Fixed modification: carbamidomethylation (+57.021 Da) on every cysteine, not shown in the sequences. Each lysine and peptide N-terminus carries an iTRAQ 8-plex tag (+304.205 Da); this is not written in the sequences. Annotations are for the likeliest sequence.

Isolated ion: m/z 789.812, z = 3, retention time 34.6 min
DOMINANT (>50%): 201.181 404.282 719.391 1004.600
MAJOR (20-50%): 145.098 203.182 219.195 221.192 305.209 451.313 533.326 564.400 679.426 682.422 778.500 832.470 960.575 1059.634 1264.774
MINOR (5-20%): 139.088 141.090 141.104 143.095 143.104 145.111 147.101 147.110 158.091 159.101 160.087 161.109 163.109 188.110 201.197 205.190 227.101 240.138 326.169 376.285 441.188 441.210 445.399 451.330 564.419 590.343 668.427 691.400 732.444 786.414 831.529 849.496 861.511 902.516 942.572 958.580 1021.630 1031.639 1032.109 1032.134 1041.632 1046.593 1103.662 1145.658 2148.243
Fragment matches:
ion	m/z
y1 +K	451.313
y2 +I	564.400
y3 +D	679.426
y4 +V	778.500
y6 +PE	1004.600
y7 +V	1103.662
b1 +V	404.282
b2 +E	533.326
b3 +G	590.343
b4 +E	719.391
b5 +I	832.470
b6 +K	1264.774
b7^2 +V	682.422
b11^2	902.516
a1	376.285
internal-VPE	326.169
Shortlist:
* VEGEIKVPEVDIK (99%)
Elemental formula: C86[13C]21H183N24[15N]3O31
Theoretical neutral mass: 2366.4189 Da
Explained intensity: 39%
Bonds covered: 11 of 12
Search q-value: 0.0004
Organism: Mus musculus
Precursor neutral mass: 2366.414 Da
Residues whose order the peaks leave open: P8-E9

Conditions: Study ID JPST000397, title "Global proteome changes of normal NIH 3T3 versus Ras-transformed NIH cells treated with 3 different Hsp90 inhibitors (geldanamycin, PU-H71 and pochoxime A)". This one is from Mus musculus. Recorded for this sample: material: cultured fibroblast cells; time: 24 h treatment; medium: DMEM with 10% fetal bovine serum; mixed in run: normal NIH-3T3 and Ras-transformed NIH-3T3 cells treated with vehicle (DMSO), geldanamycin, PU-H71 or pochoxime A. Proteolysis was carried out with trypsin. Run on TripleTOF 5600.